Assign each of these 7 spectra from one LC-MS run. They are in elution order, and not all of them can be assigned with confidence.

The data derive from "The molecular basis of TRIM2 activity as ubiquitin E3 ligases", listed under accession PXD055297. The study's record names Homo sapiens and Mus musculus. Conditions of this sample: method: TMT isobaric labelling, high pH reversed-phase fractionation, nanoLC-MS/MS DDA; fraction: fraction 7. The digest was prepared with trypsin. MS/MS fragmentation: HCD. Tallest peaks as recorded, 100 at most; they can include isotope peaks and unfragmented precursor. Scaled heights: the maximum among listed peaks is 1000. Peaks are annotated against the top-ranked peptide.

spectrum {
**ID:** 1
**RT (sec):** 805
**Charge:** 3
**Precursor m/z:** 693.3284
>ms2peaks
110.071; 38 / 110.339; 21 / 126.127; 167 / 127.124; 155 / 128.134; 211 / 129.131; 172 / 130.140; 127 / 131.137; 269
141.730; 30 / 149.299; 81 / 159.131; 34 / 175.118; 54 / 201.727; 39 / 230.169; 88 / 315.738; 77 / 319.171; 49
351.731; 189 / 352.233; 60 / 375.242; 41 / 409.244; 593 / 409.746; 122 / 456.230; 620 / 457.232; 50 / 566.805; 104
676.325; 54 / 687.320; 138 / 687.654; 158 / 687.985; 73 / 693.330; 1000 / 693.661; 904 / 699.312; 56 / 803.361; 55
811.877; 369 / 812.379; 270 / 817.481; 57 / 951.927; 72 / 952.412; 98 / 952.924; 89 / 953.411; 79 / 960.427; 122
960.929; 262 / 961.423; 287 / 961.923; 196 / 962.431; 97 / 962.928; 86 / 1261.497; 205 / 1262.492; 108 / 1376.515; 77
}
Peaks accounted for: y1 +R at 175.118, y3 +SG at 319.171, y4 +H at 456.230, y6 +QD at 699.312, y13 at 1261.497, y14 +D at 1376.515, b2(2+) +(tmt)-K(tmt)D at 351.731, b3 +D at 817.481, b3(2+) at 409.244, b8(2+) at 566.805, b12(2+) at 811.877, b12-NH3(2+) at 803.361, prec-H2O(3+) at 687.320, prec(3+) at 693.330, Imm-H at 110.071, whole tag at 230.169, reporter at 126.127, reporter at 127.124, reporter at 128.134, reporter at 129.131, reporter at 130.140, reporter at 131.137, b2(2+) M+1 at 352.233, b3(2+) M+1 at 409.746, y4 M+1 at 457.232, prec-H2O(3+) M+1 at 687.654, prec-H2O(3+) M+2 at 687.985, prec(3+) M+1 at 693.661, b12(2+) M+1 at 812.379, y13 M+1 at 1262.492
Proposed peptides:
1. (tmt)-K(tmt)DDGGGGSSC(cam)QDHSGR - 0.90
Molecular formula: C75[13C]8H134N26[15N]2O32S | Theoretical neutral mass: 2076.9649 Da | Intensity explained: 79% | Protein: G patch domain-containing protein 8 (Gpatch8, A2A6A1) | Residues the ladder does not order: K1-D2, G4-S8, S9-C10, Q11-D12, S14-G15

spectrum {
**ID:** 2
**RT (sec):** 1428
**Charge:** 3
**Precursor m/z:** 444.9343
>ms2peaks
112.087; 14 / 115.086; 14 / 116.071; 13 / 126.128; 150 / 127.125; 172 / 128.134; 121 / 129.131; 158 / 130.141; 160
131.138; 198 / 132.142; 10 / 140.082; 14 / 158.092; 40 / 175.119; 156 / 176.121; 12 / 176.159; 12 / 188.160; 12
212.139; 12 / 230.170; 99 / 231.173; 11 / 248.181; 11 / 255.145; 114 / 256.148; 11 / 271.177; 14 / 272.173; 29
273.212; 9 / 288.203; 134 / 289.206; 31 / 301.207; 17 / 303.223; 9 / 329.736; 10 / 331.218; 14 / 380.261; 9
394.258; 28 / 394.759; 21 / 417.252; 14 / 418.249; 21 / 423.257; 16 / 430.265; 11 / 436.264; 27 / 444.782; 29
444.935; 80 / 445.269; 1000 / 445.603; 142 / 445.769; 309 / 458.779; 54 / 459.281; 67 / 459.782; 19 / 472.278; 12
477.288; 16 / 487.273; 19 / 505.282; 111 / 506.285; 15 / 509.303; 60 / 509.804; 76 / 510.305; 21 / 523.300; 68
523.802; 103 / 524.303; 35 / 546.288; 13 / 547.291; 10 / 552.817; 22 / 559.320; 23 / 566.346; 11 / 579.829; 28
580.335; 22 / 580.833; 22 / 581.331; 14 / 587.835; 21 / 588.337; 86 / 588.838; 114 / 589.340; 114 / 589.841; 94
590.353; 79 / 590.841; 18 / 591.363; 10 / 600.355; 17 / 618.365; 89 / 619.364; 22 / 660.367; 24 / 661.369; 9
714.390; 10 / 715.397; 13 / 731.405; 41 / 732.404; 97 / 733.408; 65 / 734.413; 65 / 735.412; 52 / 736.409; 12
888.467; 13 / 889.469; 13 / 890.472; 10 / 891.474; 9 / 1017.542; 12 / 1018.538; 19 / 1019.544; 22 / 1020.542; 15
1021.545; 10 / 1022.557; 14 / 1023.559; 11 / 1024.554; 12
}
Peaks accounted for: y1 +R at 175.119, y2 +L at 288.203, y4 +EE at 546.288, b1 +(tmt)-A at 301.207, b2(2+) +K(tmt) at 329.736, b3(2+) +E at 394.258, b4(2+) +E at 458.779, b5(2+) +E at 523.300, y1-NH3 at 158.092, y2-NH3 at 271.177, a1 at 273.212, prec(3+) at 444.935, Imm-R-NH3 at 112.087, whole tag at 230.170, reporter at 126.128, reporter at 127.125, reporter at 128.134, reporter at 129.131, reporter at 130.141, reporter at 131.138, reporter M+1 at 132.142, y1 M+1 at 176.121, whole tag M+1 at 231.173, y2 M+1 at 289.206, b3(2+) M+1 at 394.759, y4 M+1 at 547.291
Proposed peptides:
1. (tmt)-AK(tmt)EEELR - 0.85
Molecular formula: C52[13C]8H103N13[15N]2O18 | Theoretical neutral mass: 1331.7815 Da | Intensity explained: 32% | Residues the ladder does not order: none

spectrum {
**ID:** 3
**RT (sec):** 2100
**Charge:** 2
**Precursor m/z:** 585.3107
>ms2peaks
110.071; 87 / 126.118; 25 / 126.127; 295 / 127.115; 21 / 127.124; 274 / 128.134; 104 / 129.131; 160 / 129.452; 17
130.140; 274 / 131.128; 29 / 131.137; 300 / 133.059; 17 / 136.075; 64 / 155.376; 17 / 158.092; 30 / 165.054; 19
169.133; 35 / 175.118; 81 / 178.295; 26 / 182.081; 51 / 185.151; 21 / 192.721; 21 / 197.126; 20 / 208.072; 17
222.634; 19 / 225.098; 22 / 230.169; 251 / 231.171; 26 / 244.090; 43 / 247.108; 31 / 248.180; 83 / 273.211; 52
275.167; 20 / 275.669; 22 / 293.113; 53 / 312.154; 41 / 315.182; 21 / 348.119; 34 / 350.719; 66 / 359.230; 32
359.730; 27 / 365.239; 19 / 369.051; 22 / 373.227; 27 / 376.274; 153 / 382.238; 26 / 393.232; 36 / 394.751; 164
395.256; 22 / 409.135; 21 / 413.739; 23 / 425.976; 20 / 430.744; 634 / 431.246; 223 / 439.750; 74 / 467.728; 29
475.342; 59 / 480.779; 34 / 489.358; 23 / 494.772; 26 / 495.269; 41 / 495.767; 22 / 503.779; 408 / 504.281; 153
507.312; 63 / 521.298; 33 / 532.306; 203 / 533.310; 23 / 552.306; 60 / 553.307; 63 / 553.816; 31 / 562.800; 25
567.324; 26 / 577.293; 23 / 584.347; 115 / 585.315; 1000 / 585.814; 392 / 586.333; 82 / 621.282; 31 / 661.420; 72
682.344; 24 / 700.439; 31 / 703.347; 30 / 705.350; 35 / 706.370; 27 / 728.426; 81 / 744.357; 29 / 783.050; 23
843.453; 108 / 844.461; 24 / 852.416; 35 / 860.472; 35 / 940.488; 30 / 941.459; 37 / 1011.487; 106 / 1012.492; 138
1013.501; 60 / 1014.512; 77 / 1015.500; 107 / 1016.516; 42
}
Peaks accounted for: -
Proposed peptides: no reliable match

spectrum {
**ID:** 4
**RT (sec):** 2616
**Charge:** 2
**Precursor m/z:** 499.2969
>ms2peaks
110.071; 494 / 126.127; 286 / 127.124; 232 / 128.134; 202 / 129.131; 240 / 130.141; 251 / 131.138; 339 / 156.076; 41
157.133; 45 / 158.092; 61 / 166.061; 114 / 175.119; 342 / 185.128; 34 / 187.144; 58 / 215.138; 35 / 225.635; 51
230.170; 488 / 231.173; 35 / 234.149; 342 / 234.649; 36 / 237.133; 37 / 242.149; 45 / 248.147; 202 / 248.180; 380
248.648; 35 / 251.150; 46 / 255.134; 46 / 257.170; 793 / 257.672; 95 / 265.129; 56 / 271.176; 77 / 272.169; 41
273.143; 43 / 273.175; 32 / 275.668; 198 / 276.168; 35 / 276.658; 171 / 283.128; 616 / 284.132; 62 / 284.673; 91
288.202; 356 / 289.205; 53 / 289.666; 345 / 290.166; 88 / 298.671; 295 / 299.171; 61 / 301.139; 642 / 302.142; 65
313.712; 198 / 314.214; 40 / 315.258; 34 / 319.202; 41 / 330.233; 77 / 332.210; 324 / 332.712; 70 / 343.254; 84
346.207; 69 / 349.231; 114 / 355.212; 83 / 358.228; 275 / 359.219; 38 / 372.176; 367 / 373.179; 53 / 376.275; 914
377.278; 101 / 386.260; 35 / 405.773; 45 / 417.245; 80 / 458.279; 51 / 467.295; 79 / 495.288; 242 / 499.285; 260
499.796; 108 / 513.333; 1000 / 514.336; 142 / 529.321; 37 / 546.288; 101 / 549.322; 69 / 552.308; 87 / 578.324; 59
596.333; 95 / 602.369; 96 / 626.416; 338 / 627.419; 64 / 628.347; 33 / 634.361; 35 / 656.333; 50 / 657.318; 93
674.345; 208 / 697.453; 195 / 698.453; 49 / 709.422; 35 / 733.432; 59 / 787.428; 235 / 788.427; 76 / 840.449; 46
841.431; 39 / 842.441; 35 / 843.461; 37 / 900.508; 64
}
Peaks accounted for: -
Proposed peptides: unassigned
A peptide near this m/z would explain some peaks: (tmt)-QHTLLQEELR, charge 3, m/z 499.29; its peaks: y1 at 175.119, y2 at 288.202, y3 at 417.245, b2 at 495.288, y4 at 546.288, b3 at 596.333, y5 at 674.345, b4 at 709.422, y6 at 787.428

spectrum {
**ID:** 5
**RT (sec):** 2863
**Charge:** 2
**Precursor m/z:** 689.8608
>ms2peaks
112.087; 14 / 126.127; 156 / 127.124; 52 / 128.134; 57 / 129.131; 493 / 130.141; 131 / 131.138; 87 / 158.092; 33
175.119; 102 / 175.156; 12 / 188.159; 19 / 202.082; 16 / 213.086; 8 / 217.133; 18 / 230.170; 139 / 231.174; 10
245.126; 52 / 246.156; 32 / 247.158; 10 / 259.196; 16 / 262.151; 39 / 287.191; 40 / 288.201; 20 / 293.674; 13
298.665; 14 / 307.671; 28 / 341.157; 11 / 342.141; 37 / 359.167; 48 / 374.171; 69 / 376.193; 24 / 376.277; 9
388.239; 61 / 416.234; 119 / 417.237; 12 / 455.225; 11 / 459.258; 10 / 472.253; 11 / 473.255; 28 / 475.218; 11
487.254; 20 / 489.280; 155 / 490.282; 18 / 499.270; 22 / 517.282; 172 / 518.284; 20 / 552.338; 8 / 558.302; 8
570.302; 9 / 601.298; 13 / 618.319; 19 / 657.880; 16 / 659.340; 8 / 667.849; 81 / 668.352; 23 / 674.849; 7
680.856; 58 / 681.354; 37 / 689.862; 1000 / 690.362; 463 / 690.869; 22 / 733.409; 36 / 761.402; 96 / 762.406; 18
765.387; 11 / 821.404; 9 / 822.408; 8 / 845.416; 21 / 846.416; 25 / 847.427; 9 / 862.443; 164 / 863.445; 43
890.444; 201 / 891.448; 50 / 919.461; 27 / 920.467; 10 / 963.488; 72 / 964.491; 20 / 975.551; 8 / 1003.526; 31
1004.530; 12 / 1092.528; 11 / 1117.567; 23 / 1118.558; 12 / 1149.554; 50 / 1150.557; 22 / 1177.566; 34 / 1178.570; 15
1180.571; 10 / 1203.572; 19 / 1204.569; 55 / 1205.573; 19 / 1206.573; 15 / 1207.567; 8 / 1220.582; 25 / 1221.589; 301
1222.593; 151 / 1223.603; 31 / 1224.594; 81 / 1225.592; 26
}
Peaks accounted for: y1 +R at 175.119, y2 +L at 288.201, y6 at 761.402, y7 +E at 890.444, y9 +TT at 1092.528, b1 +(tmt)-G at 287.191, b2 +T at 388.239, b3 +T at 489.280, b4 +E at 618.319, y1-NH3 at 158.092, a1 at 259.196, prec-H2O(2+) at 680.856, prec(2+) at 689.862, internal-PFNL at 472.253, Imm-R-NH3 at 112.087, whole tag at 230.170, reporter at 126.127, reporter at 127.124, reporter at 128.134, reporter at 129.131, reporter at 130.141, reporter at 131.138, whole tag M+1 at 231.174, b3 M+1 at 490.282, prec-H2O(2+) M+1 at 681.354, prec(2+) M+1 at 690.362, prec(2+) M+2 at 690.869, y6 M+1 at 762.406, y7 M+1 at 891.448
Proposed peptides:
1. (tmt)-GTTEDPFNLR - 0.30

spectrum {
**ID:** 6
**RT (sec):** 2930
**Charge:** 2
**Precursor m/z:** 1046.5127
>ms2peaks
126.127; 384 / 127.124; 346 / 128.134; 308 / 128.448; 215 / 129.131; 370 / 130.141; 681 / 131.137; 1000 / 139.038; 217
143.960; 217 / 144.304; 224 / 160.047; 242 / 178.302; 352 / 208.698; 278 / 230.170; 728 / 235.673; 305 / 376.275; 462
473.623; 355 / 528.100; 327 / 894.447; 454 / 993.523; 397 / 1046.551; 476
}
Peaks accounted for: -
Proposed peptides: no confident match

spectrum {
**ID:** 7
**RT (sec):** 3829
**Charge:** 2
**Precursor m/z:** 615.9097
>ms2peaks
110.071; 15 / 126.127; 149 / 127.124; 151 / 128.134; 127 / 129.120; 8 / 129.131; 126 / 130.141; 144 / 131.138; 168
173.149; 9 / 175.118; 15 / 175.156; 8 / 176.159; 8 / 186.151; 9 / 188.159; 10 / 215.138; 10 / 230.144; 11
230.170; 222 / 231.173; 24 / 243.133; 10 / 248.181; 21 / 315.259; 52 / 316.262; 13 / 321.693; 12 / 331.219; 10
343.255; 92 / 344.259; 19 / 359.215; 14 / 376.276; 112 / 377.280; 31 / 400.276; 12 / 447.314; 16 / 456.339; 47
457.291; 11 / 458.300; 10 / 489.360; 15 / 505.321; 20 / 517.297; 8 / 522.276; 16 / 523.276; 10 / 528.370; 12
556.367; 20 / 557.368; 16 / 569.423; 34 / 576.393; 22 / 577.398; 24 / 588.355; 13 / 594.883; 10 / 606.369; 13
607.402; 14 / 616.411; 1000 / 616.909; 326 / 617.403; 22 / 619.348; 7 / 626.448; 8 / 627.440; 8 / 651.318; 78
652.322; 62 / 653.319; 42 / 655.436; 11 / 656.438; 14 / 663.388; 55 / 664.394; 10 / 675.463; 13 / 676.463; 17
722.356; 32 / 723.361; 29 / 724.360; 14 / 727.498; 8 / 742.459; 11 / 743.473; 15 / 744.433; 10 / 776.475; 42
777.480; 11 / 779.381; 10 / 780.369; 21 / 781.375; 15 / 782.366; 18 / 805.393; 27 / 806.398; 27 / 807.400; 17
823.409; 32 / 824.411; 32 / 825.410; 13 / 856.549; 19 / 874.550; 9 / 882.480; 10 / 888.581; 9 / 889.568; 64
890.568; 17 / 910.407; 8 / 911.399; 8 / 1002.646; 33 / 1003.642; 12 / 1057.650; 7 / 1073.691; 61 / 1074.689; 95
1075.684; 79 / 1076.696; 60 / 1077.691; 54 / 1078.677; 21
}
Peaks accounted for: y1 +K(tmt) at 376.276, y2 +I at 489.360, y3 +S at 576.393, y4 +V at 675.463, y7 +GGV at 888.581, b1 +(tmt)-L at 343.255, b2 +G at 400.276, b4 +GV at 556.367, b5 +V at 655.436, a1 at 315.259, a4 at 528.370, a5 at 627.440, prec-NH3(2+) at 607.402, whole tag at 230.170, reporter at 126.127, reporter at 127.124, reporter at 128.134, reporter at 129.131, reporter at 130.141, reporter at 131.138, whole tag M+1 at 231.173, a1 M+1 at 316.262, b1 M+1 at 344.259, y1 M+1 at 377.280
Proposed peptides:
1. (tmt)-LGGVVSIK(tmt) - 0.85
Molecular formula: C51[13C]8H105N11[15N]2O14 | Theoretical neutral mass: 1229.8113 Da | Intensity explained: 34% | Residues the ladder does not order: G3-V4